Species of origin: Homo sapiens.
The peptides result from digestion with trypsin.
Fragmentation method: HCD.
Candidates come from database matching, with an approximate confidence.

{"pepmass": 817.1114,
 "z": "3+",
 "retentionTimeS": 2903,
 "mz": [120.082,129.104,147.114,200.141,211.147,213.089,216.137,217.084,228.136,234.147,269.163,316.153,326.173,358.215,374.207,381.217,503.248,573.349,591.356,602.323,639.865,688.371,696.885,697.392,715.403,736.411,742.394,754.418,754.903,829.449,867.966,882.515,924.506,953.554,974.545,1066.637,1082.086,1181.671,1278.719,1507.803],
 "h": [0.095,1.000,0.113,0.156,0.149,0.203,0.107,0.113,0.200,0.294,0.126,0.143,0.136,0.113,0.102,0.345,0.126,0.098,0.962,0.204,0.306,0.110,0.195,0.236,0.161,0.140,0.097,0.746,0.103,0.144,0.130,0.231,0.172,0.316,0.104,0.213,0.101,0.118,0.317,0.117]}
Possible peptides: {"GTKSEVLNIDNPDLAKYPLFSK": "very strong, 99%"}
Modifications: none; Calculated mass: 2448.2900 Da; Precursor mass error: +9.1 ppm; Share of listed intensity explained: 97%; Protein match: tRNA wybutosine-synthesizing protein 5 (TYW5, A2RUC4); Residues: 192-213
Fragment ions:
| m/z | ion |
|---|---|
| 120.082 | imm(F) |
| 129.104 | y1-H2O |
| 147.114 | y1 |
| 200.141 | internal-AK |
| 211.147 | internal-PL |
| 213.089 | internal-PD |
| 216.137 | y2-H2O |
| 217.084 | internal-SE |
| 228.136 | internal-LN |
| 234.147 | y2 |
| 269.163 | b3-H2O |
| 316.153 | internal-SEV |
| 326.173 | internal-PDL |
| 358.215 | internal-PLF |
| 374.207 | b4 |
| 381.217 | y3 |
| 503.248 | b5 |
| 573.349 | y5-H2O |
| 591.356 | y5 |
| 602.323 | b6 |
| 639.865 | y11 2+ |
| 688.371 | y12-NH3 2+ |
| 696.885 | y12 2+ |
| 697.392 | b7-H2O |
| 715.403 | b7 |
| 736.411 | y6-H2O |
| 754.418 | y6 |
| 829.449 | b8 |
| 867.966 | y15 2+ |
| 882.515 | y7 |
| 924.506 | y16 2+ |
| 953.554 | y8 |
| 1066.637 | y9 |
| 1082.086 | y19 2+ |
| 1181.671 | y10 |
| 1278.719 | y11 |
| 1507.803 | y13 |